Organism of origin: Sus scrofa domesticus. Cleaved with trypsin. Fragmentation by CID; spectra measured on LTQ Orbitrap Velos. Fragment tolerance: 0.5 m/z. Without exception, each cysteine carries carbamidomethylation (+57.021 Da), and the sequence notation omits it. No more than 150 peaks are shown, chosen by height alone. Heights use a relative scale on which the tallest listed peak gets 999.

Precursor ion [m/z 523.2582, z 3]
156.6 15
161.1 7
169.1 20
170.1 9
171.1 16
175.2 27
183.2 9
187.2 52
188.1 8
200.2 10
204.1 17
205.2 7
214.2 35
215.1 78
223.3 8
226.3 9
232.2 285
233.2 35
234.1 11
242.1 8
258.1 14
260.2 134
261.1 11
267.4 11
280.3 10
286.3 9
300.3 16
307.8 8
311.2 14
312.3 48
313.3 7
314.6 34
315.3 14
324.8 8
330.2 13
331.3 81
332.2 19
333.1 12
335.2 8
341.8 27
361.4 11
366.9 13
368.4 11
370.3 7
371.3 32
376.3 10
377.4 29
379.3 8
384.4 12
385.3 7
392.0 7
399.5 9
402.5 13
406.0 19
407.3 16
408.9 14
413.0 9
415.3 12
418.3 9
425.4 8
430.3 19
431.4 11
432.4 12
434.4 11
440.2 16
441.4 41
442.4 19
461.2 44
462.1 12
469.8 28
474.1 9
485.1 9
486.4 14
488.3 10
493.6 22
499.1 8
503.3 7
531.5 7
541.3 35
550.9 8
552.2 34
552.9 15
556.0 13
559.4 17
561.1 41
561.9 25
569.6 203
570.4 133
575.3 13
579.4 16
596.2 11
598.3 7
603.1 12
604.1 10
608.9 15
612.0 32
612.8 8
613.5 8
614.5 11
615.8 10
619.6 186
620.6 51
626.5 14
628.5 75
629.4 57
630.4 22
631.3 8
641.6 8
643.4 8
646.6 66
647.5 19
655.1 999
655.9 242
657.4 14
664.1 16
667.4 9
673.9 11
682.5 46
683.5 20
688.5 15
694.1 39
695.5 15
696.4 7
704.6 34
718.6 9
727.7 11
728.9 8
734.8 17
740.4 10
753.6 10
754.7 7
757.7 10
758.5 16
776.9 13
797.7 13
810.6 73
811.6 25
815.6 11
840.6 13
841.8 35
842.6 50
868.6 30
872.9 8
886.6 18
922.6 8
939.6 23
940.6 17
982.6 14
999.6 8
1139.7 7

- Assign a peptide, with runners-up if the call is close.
  CVAVEAQGAIQEHR, confident

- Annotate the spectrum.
  175.2: y1
232.2: a2
260.2: b2
312.3: y2
331.3: b3
341.8: y5++
377.4: y6++
441.4: y3
469.8: y8++
541.3: b5-H2O
569.6: y4 or y10++
619.6: y11++
655.1: y12++
682.5: y5
683.5: y5 M+1
704.6: y13++
810.6: y7
811.6: y7 M+1